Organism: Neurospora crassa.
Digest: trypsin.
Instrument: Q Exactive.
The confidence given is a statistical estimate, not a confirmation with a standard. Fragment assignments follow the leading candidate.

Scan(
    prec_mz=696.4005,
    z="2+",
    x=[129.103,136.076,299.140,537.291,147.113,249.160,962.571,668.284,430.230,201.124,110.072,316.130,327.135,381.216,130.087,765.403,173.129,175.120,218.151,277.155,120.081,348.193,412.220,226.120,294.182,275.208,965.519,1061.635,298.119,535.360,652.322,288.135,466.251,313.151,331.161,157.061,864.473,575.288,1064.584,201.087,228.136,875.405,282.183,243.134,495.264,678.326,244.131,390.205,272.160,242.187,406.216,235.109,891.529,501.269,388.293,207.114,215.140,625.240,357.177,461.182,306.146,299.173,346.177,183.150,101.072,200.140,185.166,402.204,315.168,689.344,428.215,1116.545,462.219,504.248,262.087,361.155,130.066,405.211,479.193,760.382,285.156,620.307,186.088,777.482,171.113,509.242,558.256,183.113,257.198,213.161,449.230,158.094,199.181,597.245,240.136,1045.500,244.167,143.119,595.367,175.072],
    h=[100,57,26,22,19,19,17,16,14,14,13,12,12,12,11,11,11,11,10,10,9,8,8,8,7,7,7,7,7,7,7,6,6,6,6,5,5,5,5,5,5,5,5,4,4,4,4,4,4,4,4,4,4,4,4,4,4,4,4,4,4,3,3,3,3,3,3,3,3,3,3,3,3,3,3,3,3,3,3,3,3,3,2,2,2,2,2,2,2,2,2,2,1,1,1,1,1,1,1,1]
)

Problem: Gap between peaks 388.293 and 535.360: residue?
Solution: The peaks are 147.067 apart, matching phenylalanine (F) with residue mass 147.068.

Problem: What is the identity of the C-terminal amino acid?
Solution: Lysine (K).

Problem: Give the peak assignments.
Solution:
120.08	imm. F
129.10	y1-H2O
130.09	y1-NH3
147.11	y1
175.07	a2
257.20	y2-H2O
275.21	y2
313.15	b3-H2O
331.16	b3
388.29	y3
412.22	b4-H2O
430.23	b4
501.27	b5
535.36	y4
595.37	y10(2+)
777.48	y6
891.53	y7
962.57	y8
1061.64	y9

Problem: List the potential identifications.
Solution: SDKVANLEFLKK
Est. probability: 99%

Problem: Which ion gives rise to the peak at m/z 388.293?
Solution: The ion at m/z 388.293 is y3, corresponding to the last 3 residues (LKK), charge 1+.

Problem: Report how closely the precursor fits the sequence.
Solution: +3.2 ppm, based on a calculated m/z of 696.3983.

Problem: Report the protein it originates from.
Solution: Eukaryotic translation initiation factor 3 subunit E (int-6, Q7S519), residues 125 to 136.